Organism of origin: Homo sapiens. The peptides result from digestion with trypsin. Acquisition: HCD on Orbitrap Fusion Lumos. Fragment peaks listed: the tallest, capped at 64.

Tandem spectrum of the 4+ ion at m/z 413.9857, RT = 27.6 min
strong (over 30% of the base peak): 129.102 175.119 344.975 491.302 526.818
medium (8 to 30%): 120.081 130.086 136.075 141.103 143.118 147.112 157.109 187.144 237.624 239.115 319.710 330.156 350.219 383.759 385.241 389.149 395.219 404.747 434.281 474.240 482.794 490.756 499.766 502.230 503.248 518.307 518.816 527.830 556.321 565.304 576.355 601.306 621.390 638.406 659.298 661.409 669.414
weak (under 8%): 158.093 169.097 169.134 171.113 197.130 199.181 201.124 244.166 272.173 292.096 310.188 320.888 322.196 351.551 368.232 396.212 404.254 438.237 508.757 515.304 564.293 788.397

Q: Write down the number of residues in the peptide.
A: Residues: 15.

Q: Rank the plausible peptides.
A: PSM(ox)GLVANTKPIRPR
Confidence: 0.98

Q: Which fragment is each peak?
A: 175.119: y(1) +R; 272.173: y(2) +P; 638.406: y(5) +PIR; 319.710: y(5)²⁺; 383.759: y(6)²⁺ +K; 434.281: y(7)²⁺ +T; 491.302: y(8)²⁺ +N; 526.818: y(9)²⁺ +A; 351.551: y(9)³⁺; 576.355: y(10)²⁺ +V; 661.409: y(12)²⁺ +GL; 389.149: b(4); 502.230: b(5) +L; 601.306: b(6) +V; 157.109: y(1)-H2O; 158.093: y(1)-NH3; 621.390: y(5)-NH3; 482.794: y(8)-NH3²⁺; 518.307: y(9)-NH3²⁺; 438.237: b(5)-CH4SO; 474.240: a(5); 143.118: int(GL-CO); 171.113: int(GL); 292.096: int(SM(ox)G)

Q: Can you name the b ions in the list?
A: b4, b5 and b6.

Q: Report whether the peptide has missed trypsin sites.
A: No site was missed.